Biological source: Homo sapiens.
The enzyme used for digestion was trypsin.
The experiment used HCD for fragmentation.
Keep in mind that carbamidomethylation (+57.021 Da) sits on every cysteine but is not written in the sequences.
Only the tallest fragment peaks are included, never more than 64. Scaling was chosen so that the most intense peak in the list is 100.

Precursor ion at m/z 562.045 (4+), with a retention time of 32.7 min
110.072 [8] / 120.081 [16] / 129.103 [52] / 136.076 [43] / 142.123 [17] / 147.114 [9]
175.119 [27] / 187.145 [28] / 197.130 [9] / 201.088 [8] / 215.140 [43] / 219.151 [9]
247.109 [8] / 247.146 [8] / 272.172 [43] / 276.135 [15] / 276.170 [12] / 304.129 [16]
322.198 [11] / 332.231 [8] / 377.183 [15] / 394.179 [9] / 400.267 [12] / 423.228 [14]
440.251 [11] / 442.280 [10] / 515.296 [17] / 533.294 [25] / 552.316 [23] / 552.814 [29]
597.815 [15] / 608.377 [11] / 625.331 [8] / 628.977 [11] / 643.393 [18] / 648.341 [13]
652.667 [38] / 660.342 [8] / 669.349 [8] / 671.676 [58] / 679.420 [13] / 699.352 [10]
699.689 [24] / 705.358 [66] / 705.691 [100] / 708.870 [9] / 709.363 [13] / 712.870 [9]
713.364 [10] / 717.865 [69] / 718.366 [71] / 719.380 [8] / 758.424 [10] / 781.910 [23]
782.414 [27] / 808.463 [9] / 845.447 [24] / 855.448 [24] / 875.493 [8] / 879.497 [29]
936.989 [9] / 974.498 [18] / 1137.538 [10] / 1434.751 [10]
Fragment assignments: y1 = 147.11, y3 = 400.27, y4 = 515.30, y5 = 643.39, y5++ = 322.20, y6 = 758.42, y7 = 845.45, y7++ = 423.23, y8 = 974.50, y9 = 1137.54, y11++ = 669.35, y12 = 1434.75, y12++ = 717.87, y13++ = 781.91, y14++ = 855.45, y15++ = 936.99, b2 = 215.14, y1-H2O = 129.10, y11-H2O++ = 660.34, y12-H2O++ = 708.87, y12-NH3++ = 709.36, b2-H2O = 197.13, a2 = 187.15, immonium F = 120.08, immonium Y = 136.08, y12++ iso1 = 718.37, y13++ iso1 = 782.41
First choice: ITGTYFKPSLYESDKDRPK (confidence 99%)
Calculated mass: 2244.1426 Da; Share of listed intensity explained: 45%; Bonds covered: 14 of 18; Protein: Alsin (ALS2, Q96Q42); Species: Homo sapiens; Observed mass: 2244.151 Da; Residues whose order the peaks leave open: I1-T2, G3-T4, S9-L10, R17-P18